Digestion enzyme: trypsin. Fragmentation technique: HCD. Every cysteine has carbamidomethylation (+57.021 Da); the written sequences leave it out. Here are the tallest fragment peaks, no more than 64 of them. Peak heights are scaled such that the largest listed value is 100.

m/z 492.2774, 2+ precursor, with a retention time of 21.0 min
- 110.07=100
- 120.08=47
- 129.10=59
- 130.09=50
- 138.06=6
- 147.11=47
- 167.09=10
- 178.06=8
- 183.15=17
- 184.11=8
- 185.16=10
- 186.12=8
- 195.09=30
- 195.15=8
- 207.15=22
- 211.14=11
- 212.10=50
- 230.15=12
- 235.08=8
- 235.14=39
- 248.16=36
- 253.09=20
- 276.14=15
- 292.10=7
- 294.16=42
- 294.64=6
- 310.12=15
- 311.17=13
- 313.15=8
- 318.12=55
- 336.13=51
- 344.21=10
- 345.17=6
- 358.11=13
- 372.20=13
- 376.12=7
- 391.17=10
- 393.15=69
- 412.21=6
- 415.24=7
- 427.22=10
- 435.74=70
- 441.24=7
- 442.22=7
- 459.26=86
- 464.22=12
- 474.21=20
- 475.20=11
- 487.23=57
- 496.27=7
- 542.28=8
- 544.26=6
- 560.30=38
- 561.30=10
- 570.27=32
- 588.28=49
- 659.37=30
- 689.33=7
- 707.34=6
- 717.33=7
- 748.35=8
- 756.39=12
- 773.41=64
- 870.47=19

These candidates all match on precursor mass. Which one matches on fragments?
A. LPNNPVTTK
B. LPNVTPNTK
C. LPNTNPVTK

B (LPNVTPNTK). How many b and y ions match? 7 for A, 9 for B and 7 for C.

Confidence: 99%
Assigned peaks:
- y1, 147.11
- y2, 248.16
- y4, 459.26
- y5, 560.30
- y6, 659.37
- y7, 773.41
- y8, 870.47
- y8^2, 435.74
- b2, 211.14
- y1-H2O, 129.10
- y1-NH3, 130.09
- y2-H2O, 230.15
- y4-H2O, 441.24
- y4-NH3, 442.22
- y7-NH3, 756.39
- y8-NH3^2, 427.22
- a2, 183.15
- PNV internal, 311.17
- TPN internal, 313.15